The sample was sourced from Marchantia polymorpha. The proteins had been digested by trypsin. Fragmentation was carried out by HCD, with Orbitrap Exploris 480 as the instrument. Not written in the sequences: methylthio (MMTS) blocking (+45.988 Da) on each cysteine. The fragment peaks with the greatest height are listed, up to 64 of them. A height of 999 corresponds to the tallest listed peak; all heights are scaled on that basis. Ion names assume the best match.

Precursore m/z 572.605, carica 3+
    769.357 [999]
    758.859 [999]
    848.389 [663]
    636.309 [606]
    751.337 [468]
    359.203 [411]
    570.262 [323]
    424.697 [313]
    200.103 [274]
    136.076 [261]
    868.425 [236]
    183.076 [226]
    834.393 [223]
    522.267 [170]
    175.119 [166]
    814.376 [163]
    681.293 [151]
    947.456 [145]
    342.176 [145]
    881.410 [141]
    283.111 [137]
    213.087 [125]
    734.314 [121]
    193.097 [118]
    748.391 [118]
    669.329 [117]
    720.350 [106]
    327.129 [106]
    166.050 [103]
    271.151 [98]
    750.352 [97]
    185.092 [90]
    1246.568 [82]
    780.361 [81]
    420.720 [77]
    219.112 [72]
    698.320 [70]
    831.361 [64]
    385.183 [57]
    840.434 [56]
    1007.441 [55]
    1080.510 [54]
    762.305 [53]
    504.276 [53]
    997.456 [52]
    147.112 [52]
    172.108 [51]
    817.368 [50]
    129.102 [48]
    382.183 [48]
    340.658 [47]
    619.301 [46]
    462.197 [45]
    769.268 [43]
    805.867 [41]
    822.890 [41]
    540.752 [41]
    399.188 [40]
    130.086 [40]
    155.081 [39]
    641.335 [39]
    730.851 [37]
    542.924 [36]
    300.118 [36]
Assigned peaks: 136.08 is immonium Y | 172.11 is a2 | 175.12 is y1 | 183.08 is b2-NH3 | 185.09 is PS internal | 200.10 is b2 | 213.09 is PD internal | 271.15 is GGR internal | 300.12 is PSD internal | 327.13 is PDN internal | 342.18 is y3-NH3 | 359.20 is y3 | 385.18 is b8^2+ | 399.19 is PSDV internal | 424.70 is y7^2+ | 462.20 is NYPS internal | 522.27 is y4 | 540.75 is b11^2+ | 636.31 is y5 | 734.31 is y6-NH3 | 750.35 is y14-NH3^2+ | 751.34 is y6 | 758.86 is y14^2+ | 769.36 is b8 | 814.38 is y15-NH3^2+ | 822.89 is y15^2+ | 831.36 is y7-NH3 | 840.43 is a9 | 848.39 is y7 | 868.43 is b9 | 947.46 is y8 | 1080.51 is b11 | 1246.57 is y11
Peptide candidates: {"AQGGRPSDVPDNYPSR": 0.99}
PTMs: none | Chemical formula: C71H110N24O26 | Monoisotopic mass: 1714.8023 Da | Intensity explained: 74% | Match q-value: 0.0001 | Precursor neutral mass: 1714.793 Da | Residues whose order the peaks leave open: G3-R5, P6-D8, P14-S15